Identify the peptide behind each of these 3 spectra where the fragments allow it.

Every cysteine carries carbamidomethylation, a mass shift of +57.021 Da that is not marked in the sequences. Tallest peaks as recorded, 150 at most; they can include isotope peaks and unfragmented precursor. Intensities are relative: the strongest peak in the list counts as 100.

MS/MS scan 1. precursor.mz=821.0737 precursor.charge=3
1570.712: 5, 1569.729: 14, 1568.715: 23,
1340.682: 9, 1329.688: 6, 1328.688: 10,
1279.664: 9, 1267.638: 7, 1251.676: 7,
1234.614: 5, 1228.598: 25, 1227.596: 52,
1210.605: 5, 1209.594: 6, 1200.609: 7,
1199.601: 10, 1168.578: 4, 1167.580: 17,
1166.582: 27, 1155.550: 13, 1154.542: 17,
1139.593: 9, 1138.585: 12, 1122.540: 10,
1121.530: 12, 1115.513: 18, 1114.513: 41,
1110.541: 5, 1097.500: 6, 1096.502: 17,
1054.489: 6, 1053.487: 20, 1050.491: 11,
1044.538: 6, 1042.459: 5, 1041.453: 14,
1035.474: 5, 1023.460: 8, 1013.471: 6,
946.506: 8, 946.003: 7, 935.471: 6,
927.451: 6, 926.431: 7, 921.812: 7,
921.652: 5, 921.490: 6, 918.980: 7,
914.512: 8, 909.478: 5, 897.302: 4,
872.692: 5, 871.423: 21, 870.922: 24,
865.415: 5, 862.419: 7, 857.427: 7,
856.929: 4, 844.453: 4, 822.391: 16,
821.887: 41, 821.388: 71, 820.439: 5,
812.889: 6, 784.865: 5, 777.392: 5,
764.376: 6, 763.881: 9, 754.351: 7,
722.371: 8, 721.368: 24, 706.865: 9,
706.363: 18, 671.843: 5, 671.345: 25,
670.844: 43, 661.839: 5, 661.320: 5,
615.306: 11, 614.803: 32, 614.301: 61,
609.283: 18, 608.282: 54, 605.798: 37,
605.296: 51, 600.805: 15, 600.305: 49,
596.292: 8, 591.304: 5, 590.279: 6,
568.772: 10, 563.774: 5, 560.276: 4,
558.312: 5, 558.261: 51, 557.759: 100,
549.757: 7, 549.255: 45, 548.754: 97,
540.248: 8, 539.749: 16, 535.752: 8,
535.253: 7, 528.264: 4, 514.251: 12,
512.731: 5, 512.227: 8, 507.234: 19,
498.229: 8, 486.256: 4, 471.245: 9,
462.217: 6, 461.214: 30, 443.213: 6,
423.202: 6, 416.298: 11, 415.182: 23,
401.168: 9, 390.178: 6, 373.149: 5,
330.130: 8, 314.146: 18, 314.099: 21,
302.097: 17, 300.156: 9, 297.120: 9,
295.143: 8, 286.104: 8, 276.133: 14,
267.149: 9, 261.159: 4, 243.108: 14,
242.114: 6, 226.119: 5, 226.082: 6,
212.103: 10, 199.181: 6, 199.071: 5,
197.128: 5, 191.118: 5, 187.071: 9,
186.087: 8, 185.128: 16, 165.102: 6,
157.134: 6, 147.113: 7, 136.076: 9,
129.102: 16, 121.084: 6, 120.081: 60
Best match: no peptide assigned
Neutral mass: 2460.199 Da

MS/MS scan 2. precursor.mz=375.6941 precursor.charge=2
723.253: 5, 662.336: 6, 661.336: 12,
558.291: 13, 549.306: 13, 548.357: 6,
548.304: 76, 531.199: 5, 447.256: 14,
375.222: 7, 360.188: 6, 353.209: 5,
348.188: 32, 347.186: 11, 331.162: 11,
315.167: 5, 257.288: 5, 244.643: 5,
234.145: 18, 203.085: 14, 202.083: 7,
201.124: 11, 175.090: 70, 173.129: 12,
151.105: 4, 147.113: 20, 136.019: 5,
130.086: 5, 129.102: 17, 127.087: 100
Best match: AMTVNSK
Chance of being right: 95%
Other candidates: none
Modified residues: none
Calculated mass: 749.3742 Da
Error: -0.7 ppm
Neutral mass: 749.374 Da
Annotation:
- 129.102: y1-H2O
- 130.086: y1-NH3
- 147.113: y1
- 173.129: int(TV-CO)
- 175.090: a2
- 201.124: int(TV)
- 202.083: int(NS)
- 203.085: b2
- 234.145: y2
- 315.167: int(TVN)
- 331.162: y3-NH3
- 348.188: y3
- 447.256: y4
- 548.304: y5
- 549.306: y5 M+1
- 661.336: y6-H2O
- 662.336: y6-H2O M+1

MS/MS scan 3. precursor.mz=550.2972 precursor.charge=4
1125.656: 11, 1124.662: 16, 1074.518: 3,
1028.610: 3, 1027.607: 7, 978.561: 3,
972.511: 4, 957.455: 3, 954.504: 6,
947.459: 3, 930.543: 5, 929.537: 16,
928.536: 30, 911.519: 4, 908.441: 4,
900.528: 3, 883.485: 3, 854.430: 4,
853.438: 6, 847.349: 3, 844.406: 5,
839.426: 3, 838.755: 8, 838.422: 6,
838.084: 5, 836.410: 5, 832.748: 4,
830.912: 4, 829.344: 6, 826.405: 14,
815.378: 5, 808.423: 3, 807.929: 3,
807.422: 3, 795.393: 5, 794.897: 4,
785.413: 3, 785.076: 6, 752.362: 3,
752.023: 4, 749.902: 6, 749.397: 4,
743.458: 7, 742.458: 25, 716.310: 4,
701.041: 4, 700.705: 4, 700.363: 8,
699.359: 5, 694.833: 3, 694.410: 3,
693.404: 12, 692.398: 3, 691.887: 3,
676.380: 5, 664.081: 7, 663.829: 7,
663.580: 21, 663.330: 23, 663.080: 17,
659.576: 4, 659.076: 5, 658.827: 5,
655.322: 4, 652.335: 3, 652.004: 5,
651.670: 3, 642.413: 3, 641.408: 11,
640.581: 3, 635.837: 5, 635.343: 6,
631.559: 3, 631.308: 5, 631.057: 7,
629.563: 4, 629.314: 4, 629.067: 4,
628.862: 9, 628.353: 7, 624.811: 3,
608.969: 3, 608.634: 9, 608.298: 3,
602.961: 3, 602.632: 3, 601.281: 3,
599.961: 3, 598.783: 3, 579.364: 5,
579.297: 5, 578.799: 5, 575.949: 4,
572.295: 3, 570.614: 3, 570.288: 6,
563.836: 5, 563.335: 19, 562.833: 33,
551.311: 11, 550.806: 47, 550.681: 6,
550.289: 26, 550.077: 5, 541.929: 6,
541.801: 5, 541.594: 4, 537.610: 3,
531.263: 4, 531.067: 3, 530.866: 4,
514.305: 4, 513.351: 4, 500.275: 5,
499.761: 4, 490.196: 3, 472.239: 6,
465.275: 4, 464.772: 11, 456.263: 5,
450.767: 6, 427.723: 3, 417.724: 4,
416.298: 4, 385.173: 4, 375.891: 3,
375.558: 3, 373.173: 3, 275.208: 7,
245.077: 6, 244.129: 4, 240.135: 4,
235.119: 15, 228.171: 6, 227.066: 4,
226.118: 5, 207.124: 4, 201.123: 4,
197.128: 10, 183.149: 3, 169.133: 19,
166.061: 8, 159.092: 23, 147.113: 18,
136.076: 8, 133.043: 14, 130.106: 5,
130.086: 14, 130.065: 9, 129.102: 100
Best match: none found
Neutral mass: 2197.160 Da

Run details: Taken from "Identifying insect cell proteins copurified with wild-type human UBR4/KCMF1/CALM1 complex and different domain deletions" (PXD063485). Biological source: Trichoplusia ni. Sample conditions: strain: High Five cells; material: purified recombinant human UBR4/KCMF1/CALM1 complex with copurified insect proteins; extract: HisTrap affinity and size-exclusion purification. Digestion was done with trypsin. MS instrument: Orbitrap Exploris 480 | fragmentation: HCD.